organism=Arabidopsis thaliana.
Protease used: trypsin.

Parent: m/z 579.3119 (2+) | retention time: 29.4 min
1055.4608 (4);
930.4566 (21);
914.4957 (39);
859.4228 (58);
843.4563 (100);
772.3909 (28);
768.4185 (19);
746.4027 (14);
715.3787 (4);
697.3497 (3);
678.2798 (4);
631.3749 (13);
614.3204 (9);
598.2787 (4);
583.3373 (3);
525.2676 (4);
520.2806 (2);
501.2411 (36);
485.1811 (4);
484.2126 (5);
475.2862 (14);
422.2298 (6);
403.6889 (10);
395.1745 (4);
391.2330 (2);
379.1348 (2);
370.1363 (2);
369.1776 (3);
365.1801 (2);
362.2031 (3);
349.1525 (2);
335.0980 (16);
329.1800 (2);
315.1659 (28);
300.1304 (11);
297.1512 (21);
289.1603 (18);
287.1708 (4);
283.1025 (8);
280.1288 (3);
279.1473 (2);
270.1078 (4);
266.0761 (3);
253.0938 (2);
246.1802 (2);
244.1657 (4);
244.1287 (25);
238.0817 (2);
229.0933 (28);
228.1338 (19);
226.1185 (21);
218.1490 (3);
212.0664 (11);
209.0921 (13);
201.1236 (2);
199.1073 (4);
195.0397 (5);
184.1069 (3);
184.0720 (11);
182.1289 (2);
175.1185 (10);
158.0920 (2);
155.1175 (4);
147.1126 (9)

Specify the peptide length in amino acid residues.
Residue count: 11.

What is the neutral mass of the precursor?
First m/z − 1.00728, then × 2: 1156.609 Da.

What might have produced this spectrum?
DKAPDGVTQVK [firm, 99%]

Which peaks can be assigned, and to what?
147.1126 y1, 201.1236 internal-VT, 226.1185 b2-H2O, 228.1338 internal-QV, 244.1287 b2, 246.1802 y2, 270.1078 internal-PDG, 287.1708 a3, 315.1659 b3, 329.1800 internal-VTQ, 369.1776 internal-PDGV, 422.2298 y8^2, 475.2862 y4, 598.2787 internal-PDGVTQ, 631.3749 y6, 746.4027 y7, 843.4563 y8, 914.4957 y9